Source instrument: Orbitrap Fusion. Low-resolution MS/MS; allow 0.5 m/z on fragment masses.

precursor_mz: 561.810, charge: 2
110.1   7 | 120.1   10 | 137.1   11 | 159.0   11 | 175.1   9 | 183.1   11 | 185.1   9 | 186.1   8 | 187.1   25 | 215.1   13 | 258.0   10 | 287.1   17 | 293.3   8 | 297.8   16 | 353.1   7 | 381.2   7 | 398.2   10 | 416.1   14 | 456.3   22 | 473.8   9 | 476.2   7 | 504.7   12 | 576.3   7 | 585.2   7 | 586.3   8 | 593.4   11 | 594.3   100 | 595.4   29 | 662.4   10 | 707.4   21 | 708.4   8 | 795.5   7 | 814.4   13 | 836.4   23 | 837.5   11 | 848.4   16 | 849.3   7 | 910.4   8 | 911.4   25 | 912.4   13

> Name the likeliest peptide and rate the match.
TGQEIPVNVR[Label:13C(6)15N(4)] (high)

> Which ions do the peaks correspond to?
159.0	b2
185.1	y1
287.1	b3
297.8	y5^2
381.2	y3-NH3
398.2	y3
416.1	b4
576.3	y5-H2O
594.3	y5
595.4	y5+i
707.4	y6
708.4	y6+i
836.4	y7
837.5	y7+i
910.4	a9

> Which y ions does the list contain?
y1, y3, y5, y6 and y7.

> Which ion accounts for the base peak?
Identity of m/z 594.3: y5 - the last 5 residues (PVNVR), charge 1+.